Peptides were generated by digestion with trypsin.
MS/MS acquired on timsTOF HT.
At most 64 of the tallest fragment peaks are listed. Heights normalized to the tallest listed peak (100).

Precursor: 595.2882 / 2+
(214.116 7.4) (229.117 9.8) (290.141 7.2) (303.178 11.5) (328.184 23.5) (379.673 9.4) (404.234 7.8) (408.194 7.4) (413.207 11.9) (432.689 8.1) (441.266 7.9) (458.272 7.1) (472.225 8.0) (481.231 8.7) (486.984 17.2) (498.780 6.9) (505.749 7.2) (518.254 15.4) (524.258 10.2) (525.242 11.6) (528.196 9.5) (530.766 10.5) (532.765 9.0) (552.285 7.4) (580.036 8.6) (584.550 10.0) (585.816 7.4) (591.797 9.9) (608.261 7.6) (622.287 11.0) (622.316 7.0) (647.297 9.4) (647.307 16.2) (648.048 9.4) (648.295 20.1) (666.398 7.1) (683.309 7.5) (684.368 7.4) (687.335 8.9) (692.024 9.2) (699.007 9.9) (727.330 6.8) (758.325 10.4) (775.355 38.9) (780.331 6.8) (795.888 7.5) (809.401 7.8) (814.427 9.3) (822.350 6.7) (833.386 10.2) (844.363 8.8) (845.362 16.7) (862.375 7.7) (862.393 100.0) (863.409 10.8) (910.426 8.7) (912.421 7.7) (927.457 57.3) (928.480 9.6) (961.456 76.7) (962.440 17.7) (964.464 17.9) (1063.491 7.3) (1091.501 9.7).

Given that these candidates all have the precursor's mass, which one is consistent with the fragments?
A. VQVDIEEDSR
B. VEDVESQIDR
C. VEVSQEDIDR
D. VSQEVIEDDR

C: VEVSQEDIDR. The matched b and y ions number 2 for A, 4 for B, 9 for C and 2 for D.

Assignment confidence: 0.99
Fragment ions: 229.12 [b2], 290.14 [y2], 328.18 [b3], 472.23 [y8-H2O++], 481.23 [y8++], 518.25 [y4], 647.30 [y5], 758.33 [y6-NH3], 775.36 [y6], 845.36 [y7-NH3], 862.39 [y7], 961.46 [y8]